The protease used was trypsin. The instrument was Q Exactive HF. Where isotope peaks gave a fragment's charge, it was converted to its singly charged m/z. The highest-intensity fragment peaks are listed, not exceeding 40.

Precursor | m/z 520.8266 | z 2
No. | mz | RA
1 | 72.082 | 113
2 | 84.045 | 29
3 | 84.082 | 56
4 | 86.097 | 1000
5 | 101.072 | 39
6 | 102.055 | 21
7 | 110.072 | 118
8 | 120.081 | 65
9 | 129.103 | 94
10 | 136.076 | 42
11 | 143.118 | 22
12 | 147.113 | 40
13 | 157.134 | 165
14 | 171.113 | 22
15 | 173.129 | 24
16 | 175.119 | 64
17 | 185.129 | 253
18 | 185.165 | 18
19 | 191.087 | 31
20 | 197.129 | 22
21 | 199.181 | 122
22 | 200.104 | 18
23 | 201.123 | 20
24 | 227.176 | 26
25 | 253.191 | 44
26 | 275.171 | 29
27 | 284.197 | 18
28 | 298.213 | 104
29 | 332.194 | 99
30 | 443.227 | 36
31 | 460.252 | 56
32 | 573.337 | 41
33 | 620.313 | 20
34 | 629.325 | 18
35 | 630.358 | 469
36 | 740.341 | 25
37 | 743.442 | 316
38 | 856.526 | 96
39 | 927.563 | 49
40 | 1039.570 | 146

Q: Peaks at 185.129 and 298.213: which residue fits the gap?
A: Gap of 113.084 observed, consistent with residue mass 113.084 for leucine or isoleucine (L/I).

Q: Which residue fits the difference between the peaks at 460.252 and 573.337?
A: Observed difference: 113.085. Matching residue: leucine or isoleucine (L/I). Residue mass: 113.084.

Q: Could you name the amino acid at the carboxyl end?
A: K = lysine.

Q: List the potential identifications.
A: LAIIGLQGGAK
Reliability: 0.99
Lower-ranked matches: none

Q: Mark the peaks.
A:
ion	m/z
immonium Q-NH3	84.045
immonium K-NH3	84.082
immonium L/I	86.097
immonium Q	101.072
y1-H2O	129.103
int. IG-CO	143.118
y1	147.113
a2	157.134
int. IG	171.113
b2	185.129
int. II-CO	199.181
y2-NH3	201.123
int. II	227.176
y3	275.171
int. IIG	284.197
b3	298.213
y4	332.194
y5-NH3	443.227
y5	460.252
y6	573.337
y7	630.358
y8	743.442
y9	856.526
y10	927.563

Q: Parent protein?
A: Phthiocerol synthesis polyketide synthase type I PpsC (ppsC1, A0ABY3Z7M3), residues 234 to 244.